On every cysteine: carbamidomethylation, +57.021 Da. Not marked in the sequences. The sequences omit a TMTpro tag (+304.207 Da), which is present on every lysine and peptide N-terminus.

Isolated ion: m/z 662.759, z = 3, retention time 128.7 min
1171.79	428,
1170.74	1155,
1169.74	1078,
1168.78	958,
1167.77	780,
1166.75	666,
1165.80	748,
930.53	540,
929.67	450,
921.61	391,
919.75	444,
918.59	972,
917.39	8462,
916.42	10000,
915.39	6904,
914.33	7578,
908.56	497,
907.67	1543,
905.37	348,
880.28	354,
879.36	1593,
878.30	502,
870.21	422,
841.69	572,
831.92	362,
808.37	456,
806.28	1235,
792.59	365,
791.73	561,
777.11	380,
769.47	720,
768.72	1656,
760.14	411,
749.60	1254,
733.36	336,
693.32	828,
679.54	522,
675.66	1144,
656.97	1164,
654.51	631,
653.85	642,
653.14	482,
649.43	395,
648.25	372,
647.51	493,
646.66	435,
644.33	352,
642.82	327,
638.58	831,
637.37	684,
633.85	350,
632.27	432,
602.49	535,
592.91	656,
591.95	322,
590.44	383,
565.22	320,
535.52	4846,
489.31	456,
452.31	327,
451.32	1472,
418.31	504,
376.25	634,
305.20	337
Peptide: AILSLDKWK
Probability: 99%
Elemental formula: C75[13C]21H159N15[15N]6O22
Explained intensity: 23%
Cleavages seen: 8 of 8
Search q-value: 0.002
Species: Homo sapiens
Peaks accounted for: 376.25: b1+ | 451.32: y1+ | 452.31: y1+ 13C | 489.31: b2+ | 535.52: y3++ | 592.91: y4++ | 602.49: b3+ | 637.37: y2+ | 649.43: y5++ | 656.97: precursor-H2O+++ | 675.66: b7++ | 693.32: y6++ | 749.60: y7++ | 768.72: b8++ | 806.28: y8++

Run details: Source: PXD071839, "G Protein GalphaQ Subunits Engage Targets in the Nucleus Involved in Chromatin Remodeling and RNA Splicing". Species: Homo sapiens. Sample details: strain: HEK293A; material: cells; extract: streptavidin pulldown of biotinylated proteins; multiplexed conditions: Galphaq(Q209L)-TurboID, Galphaq(wild type)-TurboID, TurboID-CaaX control. enzyme=trypsin. Setup: Orbitrap Fusion, CID. Fragments were measured at unit resolution, so match them within 0.5 m/z.